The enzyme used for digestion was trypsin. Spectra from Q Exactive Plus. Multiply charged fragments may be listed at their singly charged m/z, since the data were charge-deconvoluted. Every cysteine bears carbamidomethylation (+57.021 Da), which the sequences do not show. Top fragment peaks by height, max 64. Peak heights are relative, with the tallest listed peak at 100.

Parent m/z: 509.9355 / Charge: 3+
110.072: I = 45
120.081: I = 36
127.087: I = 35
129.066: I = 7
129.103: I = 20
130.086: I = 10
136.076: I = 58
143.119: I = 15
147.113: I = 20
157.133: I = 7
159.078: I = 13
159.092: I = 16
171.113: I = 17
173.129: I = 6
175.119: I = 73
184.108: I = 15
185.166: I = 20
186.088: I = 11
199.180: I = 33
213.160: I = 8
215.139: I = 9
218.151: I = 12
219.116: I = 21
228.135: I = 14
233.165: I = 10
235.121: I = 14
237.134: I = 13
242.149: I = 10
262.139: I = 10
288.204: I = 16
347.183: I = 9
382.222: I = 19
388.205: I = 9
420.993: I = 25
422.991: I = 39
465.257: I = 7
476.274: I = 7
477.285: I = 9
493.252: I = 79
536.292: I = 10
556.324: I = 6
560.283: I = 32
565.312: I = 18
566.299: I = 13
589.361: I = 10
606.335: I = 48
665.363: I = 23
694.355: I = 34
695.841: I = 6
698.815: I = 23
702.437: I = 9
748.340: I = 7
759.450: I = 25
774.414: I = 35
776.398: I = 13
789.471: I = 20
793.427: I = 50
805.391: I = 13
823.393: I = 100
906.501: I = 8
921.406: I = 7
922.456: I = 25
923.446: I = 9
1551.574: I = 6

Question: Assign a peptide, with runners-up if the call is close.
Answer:
- HVQQLVEENYLR (prob. 99%)

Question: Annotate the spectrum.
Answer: 110.072: Imm-H, 136.076: Imm-Y, 175.119: y1, 237.134: b2, 288.204: y2, 347.183: b3-H2O, 465.257: a4, 493.252: b4, 565.312: y4, 606.335: b5, 694.355: y5, 805.391: y6-H2O, 823.393: y6, 922.456: y7

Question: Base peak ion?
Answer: mz=823.393; ion=y6; description=the last 6 residues (EENYLR), charge 1+